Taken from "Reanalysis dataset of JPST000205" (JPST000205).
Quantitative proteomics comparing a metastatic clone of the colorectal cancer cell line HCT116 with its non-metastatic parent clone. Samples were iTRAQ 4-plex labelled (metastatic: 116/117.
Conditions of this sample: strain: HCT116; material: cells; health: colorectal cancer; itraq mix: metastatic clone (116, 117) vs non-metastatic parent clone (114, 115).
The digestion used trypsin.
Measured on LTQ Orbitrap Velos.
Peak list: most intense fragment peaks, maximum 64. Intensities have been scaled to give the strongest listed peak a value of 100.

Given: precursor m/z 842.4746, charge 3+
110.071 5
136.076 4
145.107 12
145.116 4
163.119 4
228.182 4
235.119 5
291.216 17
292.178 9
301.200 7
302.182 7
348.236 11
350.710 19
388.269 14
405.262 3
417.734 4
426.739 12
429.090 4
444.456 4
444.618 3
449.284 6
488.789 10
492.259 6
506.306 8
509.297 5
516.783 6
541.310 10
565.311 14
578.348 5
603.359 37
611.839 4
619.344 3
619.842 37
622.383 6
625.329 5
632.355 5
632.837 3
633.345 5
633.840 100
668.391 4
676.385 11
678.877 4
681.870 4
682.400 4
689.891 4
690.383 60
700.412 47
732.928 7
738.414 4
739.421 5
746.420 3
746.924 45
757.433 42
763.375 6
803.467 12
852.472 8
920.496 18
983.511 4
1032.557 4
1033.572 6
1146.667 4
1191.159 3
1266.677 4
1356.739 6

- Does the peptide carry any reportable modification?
  Yes. Modification list: an iTRAQ 4-plex tag on the N-terminus and an iTRAQ 4-plex tag on K20.

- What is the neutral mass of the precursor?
  That works out to 2524.402 Da: (m/z − 1.00728) × 3.

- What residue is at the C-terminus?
  Lysine, symbol K.

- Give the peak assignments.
  m/z 291.22: y1
m/z 348.24: y2
m/z 449.28: y3
m/z 506.31: y4
m/z 603.36: y5
m/z 302.18: y5^2
m/z 700.41: y6
m/z 350.71: y6^2
m/z 757.43: y7
m/z 920.50: y8
m/z 1033.57: y9
m/z 1146.67: y10
m/z 292.18: b1
m/z 405.26: b2
m/z 763.38: b5
m/z 1032.56: b7
m/z 516.78: b7^2
m/z 565.31: b8^2
m/z 1266.68: b9
m/z 633.84: b9^2
m/z 690.38: b10^2
m/z 746.92: b11^2
m/z 803.47: b12^2
m/z 682.40: y6-H2O
m/z 739.42: y7-H2O
m/z 625.33: b9-NH3^2
m/z 681.87: b10-NH3^2
m/z 738.41: b11-NH3^2
m/z 235.12: int. PH
m/z 110.07: H immonium
m/z 136.08: Y immonium

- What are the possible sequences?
  (itraq4)-FINEDRLPHLLLYGPPGTGK(itraq4)
Conf.: high, 99%

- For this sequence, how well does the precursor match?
  Compared with the calculated m/z (842.4755), the error amounts to -1.0 ppm.

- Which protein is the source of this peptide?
  Replication factor C subunit 5 (RFC5, P40937), residues 47 to 66.

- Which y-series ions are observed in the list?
  y1, y2, y3, y4, y5, y6, y7, y8, y9 and y10.